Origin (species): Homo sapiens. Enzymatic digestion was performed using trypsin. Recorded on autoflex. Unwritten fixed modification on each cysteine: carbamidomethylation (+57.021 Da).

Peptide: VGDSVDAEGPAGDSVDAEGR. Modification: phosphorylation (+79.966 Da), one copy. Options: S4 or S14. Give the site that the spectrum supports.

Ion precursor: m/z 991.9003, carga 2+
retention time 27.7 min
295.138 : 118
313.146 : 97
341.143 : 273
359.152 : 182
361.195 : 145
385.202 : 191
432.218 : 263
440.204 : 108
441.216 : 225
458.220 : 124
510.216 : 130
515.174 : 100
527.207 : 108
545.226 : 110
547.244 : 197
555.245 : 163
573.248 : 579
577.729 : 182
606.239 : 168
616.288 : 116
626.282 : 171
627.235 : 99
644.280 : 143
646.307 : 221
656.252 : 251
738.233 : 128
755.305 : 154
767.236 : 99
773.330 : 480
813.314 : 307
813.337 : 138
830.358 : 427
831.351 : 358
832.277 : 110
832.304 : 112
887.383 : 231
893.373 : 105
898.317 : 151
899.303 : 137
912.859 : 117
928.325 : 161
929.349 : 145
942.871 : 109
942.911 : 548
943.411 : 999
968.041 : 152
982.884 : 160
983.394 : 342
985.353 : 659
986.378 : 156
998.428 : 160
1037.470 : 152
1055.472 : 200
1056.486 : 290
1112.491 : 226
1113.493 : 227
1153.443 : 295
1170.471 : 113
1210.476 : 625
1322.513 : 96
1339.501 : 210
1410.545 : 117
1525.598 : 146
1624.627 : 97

Take b6 at 573.248, y9 at 985.353 and y12 at 1210.476: this evidence fits S14 and not S4. VGDSVDAEGPAGDS[Phospho]VDAEGR, with S14 as the site.

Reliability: 0.99
Ion assignments: b4-H2O 341.143, b4 359.152, y4 432.218, b5-H2O 440.204, b5 458.220, y5 547.244, b6-H2O 555.245, b6 573.248, a7 616.288, b7-H2O 626.282, b7 644.280, y6 646.307, b8-H2O 755.305, b8 773.330, y7 813.314, b9 830.358, y9-H3PO4 887.383, y19-H3PO4++ 893.373, y8 928.325, parent-H3PO4++ 942.911, parent-H3PO4++ isotope 943.411, parent-H2O++ 982.884, parent-NH3++ 983.394, y9 985.353, b11 998.428, b12-H2O 1037.470, b12 1055.472, y12-H3PO4 1112.491, y12-H3PO4 isotope 1113.493, y11 1153.443, b13 1170.471, y12 1210.476, y13-NH3 1322.513, y13 1339.501, y14 1410.545, y15 1525.598, y16 1624.627